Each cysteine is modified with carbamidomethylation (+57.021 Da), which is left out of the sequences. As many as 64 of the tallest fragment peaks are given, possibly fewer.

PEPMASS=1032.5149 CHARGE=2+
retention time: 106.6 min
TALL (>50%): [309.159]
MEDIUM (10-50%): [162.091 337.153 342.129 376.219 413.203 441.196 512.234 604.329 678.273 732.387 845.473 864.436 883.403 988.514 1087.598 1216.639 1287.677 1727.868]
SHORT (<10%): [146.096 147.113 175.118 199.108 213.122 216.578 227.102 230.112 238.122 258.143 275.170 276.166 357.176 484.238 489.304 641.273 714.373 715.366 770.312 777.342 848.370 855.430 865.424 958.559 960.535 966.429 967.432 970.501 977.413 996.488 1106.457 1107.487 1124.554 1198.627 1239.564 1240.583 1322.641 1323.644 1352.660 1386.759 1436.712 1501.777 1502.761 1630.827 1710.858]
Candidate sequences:
1. (+26.02)-FYPEDVAEELIQDITQK (confidence 80%)
2. none of these (confidence 20%)
Observed mass: 2063.015 Da
Fragment matches:
m/z 309.159: a2
m/z 1727.868: y15
m/z 342.129: internal PED
m/z 1287.677: y11
m/z 337.153: b2
m/z 441.196: internal PEDV
m/z 732.387: y6
m/z 845.473: y7
m/z 1216.639: y10
m/z 376.219: y3
m/z 864.436: y15++
m/z 1087.598: y9
m/z 512.234: internal PEDVA
m/z 604.329: y5
m/z 678.273: b5
m/z 958.559: y8
m/z 227.102: internal PE
m/z 1501.777: y13
m/z 1386.759: y12
m/z 641.273: internal PEDVAE
m/z 777.342: b6
m/z 489.304: y4
m/z 146.096: a1
m/z 199.108: internal PE-CO
m/z 715.366: y6-NH3
m/z 275.170: y2
m/z 1106.457: b9
m/z 977.413: b8
m/z 147.113: y1
m/z 855.430: y15-H2O++
m/z 848.370: b7
m/z 357.176: internal IQD
m/z 258.143: y2-NH3
m/z 230.112: internal TQ
m/z 1710.858: y15-NH3
m/z 1198.627: y10-H2O
m/z 714.373: y6-H2O
m/z 1630.827: y14

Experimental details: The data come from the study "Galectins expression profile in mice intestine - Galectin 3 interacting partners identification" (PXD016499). Origin (species): Mus musculus. Recorded for this sample: strain: C57BL/6; material: jejunum enterocytes. Enzyme used for proteolysis: trypsin. Peptide fragmentation: HCD.